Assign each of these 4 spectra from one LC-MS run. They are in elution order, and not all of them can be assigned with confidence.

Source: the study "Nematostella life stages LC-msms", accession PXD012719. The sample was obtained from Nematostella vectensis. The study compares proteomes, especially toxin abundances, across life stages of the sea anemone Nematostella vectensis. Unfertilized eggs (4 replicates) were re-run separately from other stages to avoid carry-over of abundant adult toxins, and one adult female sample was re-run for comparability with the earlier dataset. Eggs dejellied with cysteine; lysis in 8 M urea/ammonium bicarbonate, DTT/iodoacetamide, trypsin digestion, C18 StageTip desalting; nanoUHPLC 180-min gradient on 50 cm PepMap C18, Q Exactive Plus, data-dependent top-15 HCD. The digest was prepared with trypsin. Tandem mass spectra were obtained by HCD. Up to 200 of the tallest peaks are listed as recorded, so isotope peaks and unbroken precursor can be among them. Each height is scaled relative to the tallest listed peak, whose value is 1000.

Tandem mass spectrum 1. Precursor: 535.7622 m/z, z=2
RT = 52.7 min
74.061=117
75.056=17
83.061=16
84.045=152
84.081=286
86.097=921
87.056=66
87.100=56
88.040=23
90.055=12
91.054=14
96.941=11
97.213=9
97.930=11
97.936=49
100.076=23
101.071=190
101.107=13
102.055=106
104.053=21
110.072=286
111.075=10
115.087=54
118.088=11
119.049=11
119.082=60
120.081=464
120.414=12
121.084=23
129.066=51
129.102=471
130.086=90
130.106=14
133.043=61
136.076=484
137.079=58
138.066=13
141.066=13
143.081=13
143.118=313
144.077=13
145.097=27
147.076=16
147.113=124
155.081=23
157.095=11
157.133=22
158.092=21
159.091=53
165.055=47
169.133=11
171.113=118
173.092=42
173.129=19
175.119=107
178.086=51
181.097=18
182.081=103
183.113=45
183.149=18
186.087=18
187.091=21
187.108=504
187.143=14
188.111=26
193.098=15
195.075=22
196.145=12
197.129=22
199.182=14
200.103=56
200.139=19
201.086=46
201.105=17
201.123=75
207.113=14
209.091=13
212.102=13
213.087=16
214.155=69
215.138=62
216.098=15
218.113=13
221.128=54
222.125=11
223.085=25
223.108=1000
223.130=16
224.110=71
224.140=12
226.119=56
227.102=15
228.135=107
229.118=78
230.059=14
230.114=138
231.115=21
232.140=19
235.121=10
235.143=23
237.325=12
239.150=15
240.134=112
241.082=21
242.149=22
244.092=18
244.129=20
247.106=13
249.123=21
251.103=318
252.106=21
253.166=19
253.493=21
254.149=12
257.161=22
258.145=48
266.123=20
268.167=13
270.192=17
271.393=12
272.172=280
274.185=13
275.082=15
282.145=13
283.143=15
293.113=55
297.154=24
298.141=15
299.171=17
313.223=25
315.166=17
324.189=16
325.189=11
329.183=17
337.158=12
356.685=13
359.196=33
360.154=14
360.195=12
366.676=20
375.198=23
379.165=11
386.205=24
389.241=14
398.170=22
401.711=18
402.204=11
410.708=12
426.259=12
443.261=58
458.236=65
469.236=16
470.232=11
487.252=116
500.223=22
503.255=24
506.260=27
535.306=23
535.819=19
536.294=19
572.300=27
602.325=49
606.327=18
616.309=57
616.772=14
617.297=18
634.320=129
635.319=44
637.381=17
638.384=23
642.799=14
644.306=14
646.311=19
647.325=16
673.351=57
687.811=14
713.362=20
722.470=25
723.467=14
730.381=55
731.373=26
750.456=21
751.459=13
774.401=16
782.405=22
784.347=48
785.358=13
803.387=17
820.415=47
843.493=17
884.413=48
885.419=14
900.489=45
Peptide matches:
1) SYFTEKQPA | 0.55
Annotation: imm. T (74.061) | imm. E-H2O (84.045) | imm. K-NH3 (84.081) | y1 (90.055) | imm. Q (101.071) | imm. K (101.107) | imm. E (102.055) | imm. F (120.081) | imm. F isotope (121.084) | imm. Y (136.076) | imm. Y isotope (137.079) | y2 (187.108) | y2 isotope (188.111) | a2 (223.108) | a2 isotope (224.110) | b2 (251.103) | b2 isotope (252.106) | y3-H2O (297.154) | y3-NH3 (298.141) | y3 (315.166) | internal EKQ (386.205) | b3 (398.170) | y7-H2O++ (401.711) | y7-NH3++ (402.204) | y7++ (410.708) | y4 (443.261) | internal TEKQ (487.252) | internal FTEK (506.260) | y5 (572.300) | y6 (673.351) | y7-NH3 (803.387) | y7 (820.415) | b7 (884.413) | b7 isotope (885.419)

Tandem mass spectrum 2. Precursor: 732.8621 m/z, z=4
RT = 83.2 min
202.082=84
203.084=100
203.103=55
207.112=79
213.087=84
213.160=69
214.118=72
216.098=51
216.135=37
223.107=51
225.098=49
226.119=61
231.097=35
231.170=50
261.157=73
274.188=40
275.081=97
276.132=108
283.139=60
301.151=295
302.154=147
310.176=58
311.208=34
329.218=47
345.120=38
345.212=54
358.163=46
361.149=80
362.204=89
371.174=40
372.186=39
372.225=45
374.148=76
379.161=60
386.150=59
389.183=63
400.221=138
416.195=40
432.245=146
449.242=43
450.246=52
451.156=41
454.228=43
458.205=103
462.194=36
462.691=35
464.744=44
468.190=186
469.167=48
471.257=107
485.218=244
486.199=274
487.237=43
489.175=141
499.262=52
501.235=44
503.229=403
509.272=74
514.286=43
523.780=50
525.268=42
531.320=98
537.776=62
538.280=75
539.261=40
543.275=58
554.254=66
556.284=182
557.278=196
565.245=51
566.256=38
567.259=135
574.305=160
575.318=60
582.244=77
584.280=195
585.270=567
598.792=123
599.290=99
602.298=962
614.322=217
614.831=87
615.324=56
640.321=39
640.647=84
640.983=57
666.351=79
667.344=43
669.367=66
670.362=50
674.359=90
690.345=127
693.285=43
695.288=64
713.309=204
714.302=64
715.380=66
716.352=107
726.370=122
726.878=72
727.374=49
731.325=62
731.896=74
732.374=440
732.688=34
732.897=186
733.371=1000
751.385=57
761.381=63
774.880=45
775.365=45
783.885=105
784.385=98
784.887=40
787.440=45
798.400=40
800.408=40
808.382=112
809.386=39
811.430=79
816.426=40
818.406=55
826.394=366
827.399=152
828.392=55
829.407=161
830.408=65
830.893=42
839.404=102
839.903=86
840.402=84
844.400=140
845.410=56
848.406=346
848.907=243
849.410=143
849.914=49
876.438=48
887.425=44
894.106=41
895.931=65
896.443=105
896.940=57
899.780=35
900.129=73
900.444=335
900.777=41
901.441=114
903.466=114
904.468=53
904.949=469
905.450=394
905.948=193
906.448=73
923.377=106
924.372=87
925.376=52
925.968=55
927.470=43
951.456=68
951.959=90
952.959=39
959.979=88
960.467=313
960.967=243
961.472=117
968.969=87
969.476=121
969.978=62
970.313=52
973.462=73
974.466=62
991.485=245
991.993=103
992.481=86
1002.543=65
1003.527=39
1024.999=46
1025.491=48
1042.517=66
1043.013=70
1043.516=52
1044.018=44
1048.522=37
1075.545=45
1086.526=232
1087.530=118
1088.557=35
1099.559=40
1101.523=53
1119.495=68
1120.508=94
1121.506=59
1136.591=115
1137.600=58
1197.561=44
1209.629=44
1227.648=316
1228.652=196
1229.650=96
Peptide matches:
1) ETAGKDELFQLEDSHPQVSFIGHTNK as its M+1 isotope | 0.99
Elemental formula: C128H195N35O44; Theoretical neutral mass: 2926.4097 Da; Bond coverage: 16 of 25; Protein's organism: Nematostella vectensis
Annotation: a2 (203.103) | b2-H2O (213.087) | b2 (231.097) | y2 (261.157) | internal GKD (301.151) | internal DEL (358.163) | y3 (362.204) | internal AGKD (372.186) | internal EDSH (469.167) | b9-H2O++ (487.237) | y4 (499.262) | y5-H2O (538.280) | y5-NH3 (539.261) | y5 (556.284) | y11++ (614.322) | y6 (669.367) | b7-H2O (713.309) | b7-NH3 (714.302) | y13++ (726.370) | y13++ isotope (726.878) | y13++ 2nd isotope (727.374) | y14-H2O++ (774.880) | y14-NH3++ (775.365) | y14++ (783.885) | y14++ isotope (784.385) | y14++ 2nd isotope (784.887) | y7 (816.426) | b8-H2O (826.394) | b8-H2O isotope (827.399) | y15-H2O++ (839.404) | y15-H2O++ isotope (839.903) | y15-H2O++ 2nd isotope (840.402) | b8 (844.400) | b8 isotope (845.410) | y15++ (848.406) | y15++ isotope (848.907) | y15++ 2nd isotope (849.410) | y15++ 3rd isotope (849.914) | y16-NH3++ (896.443) | y16-NH3++ isotope (896.940) | y24+++ (899.780) | y8 (903.466) | y8 isotope (904.468) | y16++ (904.949) | y16++ isotope (905.450) | y16++ 2nd isotope (905.948) | y16++ 3rd isotope (906.448) | y17-H2O++ (959.979) | y17-NH3++ (960.467) | y17-NH3++ isotope (960.967) | y17-NH3++ 2nd isotope (961.472) | y17++ (968.969) | y17++ isotope (969.476) | y17++ 2nd isotope (969.978) | b9-H2O (973.462) | b9-H2O isotope (974.466) | b9 (991.485) | b9 isotope (992.481) | y9 (1002.543) | y18++ (1042.517) | y18++ isotope (1043.013) | y18++ 2nd isotope (1043.516) | y18++ 3rd isotope (1044.018) | b10-H2O (1101.523) | y11-H2O (1209.629) | y11 (1227.648) | y11 isotope (1228.652) | y11 2nd isotope (1229.650)

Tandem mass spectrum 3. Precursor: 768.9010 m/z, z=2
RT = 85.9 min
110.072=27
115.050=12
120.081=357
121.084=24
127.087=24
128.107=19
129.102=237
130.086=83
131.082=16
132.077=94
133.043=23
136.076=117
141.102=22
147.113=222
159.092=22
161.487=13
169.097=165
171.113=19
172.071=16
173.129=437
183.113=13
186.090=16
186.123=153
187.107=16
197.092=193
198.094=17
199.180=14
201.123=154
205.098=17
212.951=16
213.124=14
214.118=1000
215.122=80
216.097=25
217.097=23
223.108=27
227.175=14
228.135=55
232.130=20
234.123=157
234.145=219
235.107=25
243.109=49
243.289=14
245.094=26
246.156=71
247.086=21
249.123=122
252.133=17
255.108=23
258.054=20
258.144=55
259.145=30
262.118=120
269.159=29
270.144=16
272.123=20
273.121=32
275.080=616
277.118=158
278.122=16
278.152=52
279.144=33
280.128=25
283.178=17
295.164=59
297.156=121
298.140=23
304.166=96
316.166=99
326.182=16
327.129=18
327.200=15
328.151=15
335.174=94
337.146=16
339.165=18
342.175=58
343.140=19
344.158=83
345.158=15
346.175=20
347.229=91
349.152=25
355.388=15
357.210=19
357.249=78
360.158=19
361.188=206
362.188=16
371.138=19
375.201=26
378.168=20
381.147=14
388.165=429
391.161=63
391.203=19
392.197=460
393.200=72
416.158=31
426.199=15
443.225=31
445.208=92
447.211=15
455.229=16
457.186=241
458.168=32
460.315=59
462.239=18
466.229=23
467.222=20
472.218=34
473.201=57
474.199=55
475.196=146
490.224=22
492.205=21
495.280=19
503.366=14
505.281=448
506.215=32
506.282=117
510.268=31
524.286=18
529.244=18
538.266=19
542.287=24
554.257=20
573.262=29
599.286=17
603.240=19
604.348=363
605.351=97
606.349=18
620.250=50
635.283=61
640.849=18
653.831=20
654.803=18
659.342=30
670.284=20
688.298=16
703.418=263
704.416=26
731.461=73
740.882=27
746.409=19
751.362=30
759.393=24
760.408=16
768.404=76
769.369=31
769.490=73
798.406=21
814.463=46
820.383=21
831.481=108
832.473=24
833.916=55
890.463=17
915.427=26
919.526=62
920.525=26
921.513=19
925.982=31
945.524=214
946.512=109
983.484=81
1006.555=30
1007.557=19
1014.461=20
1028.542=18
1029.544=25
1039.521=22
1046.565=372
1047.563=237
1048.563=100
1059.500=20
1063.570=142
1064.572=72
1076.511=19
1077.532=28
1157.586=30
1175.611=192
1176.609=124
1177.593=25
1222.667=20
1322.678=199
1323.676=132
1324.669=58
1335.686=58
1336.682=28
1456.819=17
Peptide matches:
1) VNFETNQVVLGGMK as its M+1 isotope | 0.99
Elemental formula: C67H110N18O21S; Theoretical neutral mass: 1534.7814 Da; Bond coverage: 12 of 13; Protein's organism: Nematostella vectensis
Annotation: internal GG (115.050) | imm. F (120.081) | imm. F isotope (121.084) | y1-H2O (129.102) | y1-NH3 (130.086) | y1 (147.113) | internal LG (171.113) | a2 (186.123) | b2-NH3 (197.092) | b2-NH3 isotope (198.094) | b2 (214.118) | b2 isotope (215.122) | internal TN (216.097) | internal QV (228.135) | internal NF-CO (234.123) | internal NQ (243.109) | internal FE-CO (249.123) | internal NF (262.118) | internal FE (277.118) | internal FE isotope (278.122) | y2 (278.152) | internal QVV (327.200) | y3 (335.174) | internal NQV (342.175) | b3-NH3 (344.158) | internal FET-H2O (360.158) | b3 (361.188) | b3 isotope (362.188) | internal FET (378.168) | internal NFE (391.161) | y4 (392.197) | y4 isotope (393.200) | internal TNQV (443.225) | b4-H2O (472.218) | b4-NH3 (473.201) | y5 (505.281) | y5 isotope (506.282) | b5-H2O (573.262) | y6 (604.348) | y6 isotope (605.351) | y6 2nd isotope (606.349) | b6-NH3 (688.298) | y7 (703.418) | y7 isotope (704.416) | precursor-H2O++ (759.393) | precursor++ (768.404) | y8 (831.481) | b8-NH3 (915.427) | y9 (945.524) | y10-NH3 (1029.544) | y10 (1046.565) | y10 isotope (1047.563) | y10 2nd isotope (1048.563) | y11 (1175.611) | y11 isotope (1176.609) | y12 (1322.678) | y12 isotope (1323.676) | y12 2nd isotope (1324.669)

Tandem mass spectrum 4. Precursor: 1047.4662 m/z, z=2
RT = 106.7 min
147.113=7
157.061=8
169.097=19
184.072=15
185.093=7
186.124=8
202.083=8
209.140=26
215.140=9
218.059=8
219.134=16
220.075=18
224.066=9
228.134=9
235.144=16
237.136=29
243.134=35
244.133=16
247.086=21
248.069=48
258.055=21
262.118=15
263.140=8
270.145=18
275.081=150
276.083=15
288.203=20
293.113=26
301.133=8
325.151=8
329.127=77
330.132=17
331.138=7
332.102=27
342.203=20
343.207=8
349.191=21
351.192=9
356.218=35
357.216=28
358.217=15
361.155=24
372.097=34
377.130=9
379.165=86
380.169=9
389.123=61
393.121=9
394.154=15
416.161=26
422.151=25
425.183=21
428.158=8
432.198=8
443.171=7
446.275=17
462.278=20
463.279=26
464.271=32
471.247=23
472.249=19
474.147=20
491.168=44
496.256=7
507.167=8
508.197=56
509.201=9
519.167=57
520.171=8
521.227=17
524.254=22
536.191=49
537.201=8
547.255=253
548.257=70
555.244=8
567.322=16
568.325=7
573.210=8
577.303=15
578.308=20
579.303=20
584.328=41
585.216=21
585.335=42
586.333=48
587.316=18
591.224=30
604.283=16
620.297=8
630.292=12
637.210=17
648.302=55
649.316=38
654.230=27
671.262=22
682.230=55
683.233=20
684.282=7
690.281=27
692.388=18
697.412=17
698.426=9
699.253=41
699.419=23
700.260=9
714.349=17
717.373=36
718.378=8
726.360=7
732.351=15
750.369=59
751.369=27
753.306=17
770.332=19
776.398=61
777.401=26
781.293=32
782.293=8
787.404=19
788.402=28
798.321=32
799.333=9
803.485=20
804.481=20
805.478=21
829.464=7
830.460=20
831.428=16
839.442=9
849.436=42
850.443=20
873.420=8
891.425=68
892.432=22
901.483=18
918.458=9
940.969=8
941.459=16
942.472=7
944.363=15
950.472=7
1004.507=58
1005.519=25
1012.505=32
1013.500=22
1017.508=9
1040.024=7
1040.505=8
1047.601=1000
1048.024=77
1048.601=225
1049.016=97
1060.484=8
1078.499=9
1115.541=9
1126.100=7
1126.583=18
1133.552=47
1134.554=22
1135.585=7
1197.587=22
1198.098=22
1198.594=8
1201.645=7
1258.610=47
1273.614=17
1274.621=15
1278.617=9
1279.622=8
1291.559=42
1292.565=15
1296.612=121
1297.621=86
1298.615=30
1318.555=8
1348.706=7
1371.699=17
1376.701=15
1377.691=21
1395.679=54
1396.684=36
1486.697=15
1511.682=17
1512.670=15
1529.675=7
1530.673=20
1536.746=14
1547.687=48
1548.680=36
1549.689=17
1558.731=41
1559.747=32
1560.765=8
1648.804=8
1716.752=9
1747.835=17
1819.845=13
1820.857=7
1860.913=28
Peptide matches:
1) NC[Carbamidomethyl]GGFYVYELDKTPAC[Carbamidomethyl]SL | 0.99
Elemental formula: C92H136N22O30S2; Theoretical neutral mass: 2092.9234 Da; Bond coverage: 14 of 17; Protein's organism: Nematostella vectensis
Annotation: internal PA (169.097) | internal EL-CO (215.140) | internal C[Carbamidomethyl]G (218.059) | y2 (219.134) | internal C[Carbamidomethyl]S-CO (220.075) | internal YV-CO (235.144) | internal EL (243.134) | a2 (247.086) | internal C[Carbamidomethyl]S (248.069) | b2-NH3 (258.055) | internal GGF (262.118) | internal YV (263.140) | internal TPA (270.145) | b2 (275.081) | b2 isotope (276.083) | internal YE (293.113) | internal PAC[Carbamidomethyl] (329.127) | internal PAC[Carbamidomethyl] isotope (330.132) | internal PAC[Carbamidomethyl] 2nd isotope (331.138) | b3 (332.102) | y3-H2O (361.155) | b4-NH3 (372.097) | y3 (379.165) | y3 isotope (380.169) | b4 (389.123) | internal PAC[Carbamidomethyl]S (416.161) | internal C[Carbamidomethyl]GGF (422.151) | internal GGFY (425.183) | a5 (508.197) | a5 isotope (509.201) | b5-NH3 (519.167) | b5-NH3 isotope (520.171) | internal YELD (521.227) | b5 (536.191) | y5 (547.255) | y5 isotope (548.257) | internal YVYE (555.244) | y6-H2O (630.292) | y6 (648.302) | a6 (671.262) | b6-NH3 (682.230) | b6-NH3 isotope (683.233) | b6 (699.253) | b6 isotope (700.260) | a7 (770.332) | y7 (776.398) | y7 isotope (777.401) | b7-NH3 (781.293) | b7-NH3 isotope (782.293) | b7 (798.321) | y8-H2O (873.420) | y8 (891.425) | y8 isotope (892.432) | b8-NH3 (944.363) | y9 (1004.507) | y9 isotope (1005.519) | y10-H2O (1115.541) | y10 (1133.552) | y10 isotope (1134.554) | y11 (1296.612) | y11 isotope (1297.621) | y11 2nd isotope (1298.615) | y12 (1395.679) | y12 isotope (1396.684) | b13-H2O (1529.675) | b13 (1547.687) | b13 isotope (1548.680) | b13 2nd isotope (1549.689) | y13 (1558.731) | y13 isotope (1559.747) | y16 (1819.845) | y16 isotope (1820.857)